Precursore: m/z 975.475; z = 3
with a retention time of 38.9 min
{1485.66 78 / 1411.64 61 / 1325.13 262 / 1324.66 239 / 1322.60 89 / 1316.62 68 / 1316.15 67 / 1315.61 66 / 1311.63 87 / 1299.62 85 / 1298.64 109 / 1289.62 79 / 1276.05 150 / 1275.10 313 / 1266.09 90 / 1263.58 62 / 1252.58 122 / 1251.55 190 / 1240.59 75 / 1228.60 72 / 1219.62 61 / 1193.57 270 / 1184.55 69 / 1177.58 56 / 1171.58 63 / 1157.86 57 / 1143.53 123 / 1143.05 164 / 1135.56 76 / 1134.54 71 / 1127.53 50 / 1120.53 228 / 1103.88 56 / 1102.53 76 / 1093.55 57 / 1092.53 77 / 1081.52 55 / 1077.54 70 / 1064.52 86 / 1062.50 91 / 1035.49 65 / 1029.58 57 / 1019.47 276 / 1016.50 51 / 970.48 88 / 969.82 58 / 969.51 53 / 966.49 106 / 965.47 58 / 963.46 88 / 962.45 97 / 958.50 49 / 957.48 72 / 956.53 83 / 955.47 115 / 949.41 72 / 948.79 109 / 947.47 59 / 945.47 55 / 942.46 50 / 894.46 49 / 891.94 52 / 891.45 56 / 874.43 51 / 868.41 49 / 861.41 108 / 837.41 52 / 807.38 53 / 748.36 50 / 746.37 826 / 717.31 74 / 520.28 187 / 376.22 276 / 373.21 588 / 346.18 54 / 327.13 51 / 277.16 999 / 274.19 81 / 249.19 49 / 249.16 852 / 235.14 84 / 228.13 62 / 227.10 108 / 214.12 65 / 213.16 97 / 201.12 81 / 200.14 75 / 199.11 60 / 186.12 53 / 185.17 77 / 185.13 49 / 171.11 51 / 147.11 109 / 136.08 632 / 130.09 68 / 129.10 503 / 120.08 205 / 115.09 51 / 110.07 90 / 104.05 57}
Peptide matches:
1. YLVYTTEEQLAKYAMTGTDPEFPEK - 99%
Formula: C133H198N28O44S
Calculated monoisotopic mass: 2923.3837 Da
Cleavages seen: 21 of 24
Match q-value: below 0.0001
From protein: 3-isopropylmalate dehydratase small subunit (leuD, Q6M0Y2)
Taxon: Methanococcus maripaludis
Order not shown by the fragments: Y1-L2, P20-E21
Fragment assignments:
147.11: y1
373.21: y3
520.28: y4
746.37: y6
861.41: y7
962.45: y8
1019.47: y9
1120.53: y10
1251.55: y11
1322.60: y12
1485.66: y13
807.38: y14 2+
963.46: y17 2+
1092.53: y19 2+
1143.05: y20 2+
1193.57: y21 2+
1275.10: y22 2+
277.16: b2
376.22: b3
1127.53: b9
1240.59: b10
1311.63: b11
837.41: b14 2+
1325.13: b23 2+
129.10: y1-H2O
130.09: y1-NH3
1134.54: y20-NH3 2+
1184.55: y21-H2O 2+
1266.09: y22-H2O 2+
1315.61: y23-H2O 2+
1081.52: b19-NH3 2+
1316.62: b23-NH3 2+
249.16: a2
185.13: internal-LA
185.17: internal-LV-CO
199.11: internal-PE-CO
200.14: internal-AK
213.16: internal-LV
227.10: internal-PE
104.05: imm M
120.08: imm F
136.08: imm Y

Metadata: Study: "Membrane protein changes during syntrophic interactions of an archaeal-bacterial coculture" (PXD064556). Species listed for the study: Nitratidesulfovibrio vulgaris str. Hildenborough and Methanococcus maripaludis S2. The sample: treatment: monoculture; material: whole cells; medium: CCMA medium, anaerobic, 37 °C; time: stationary phase. Digestion of the proteins employed trypsin. The peptide ions were fragmented by HCD; the mass spectrometer was Orbitrap Exploris 480.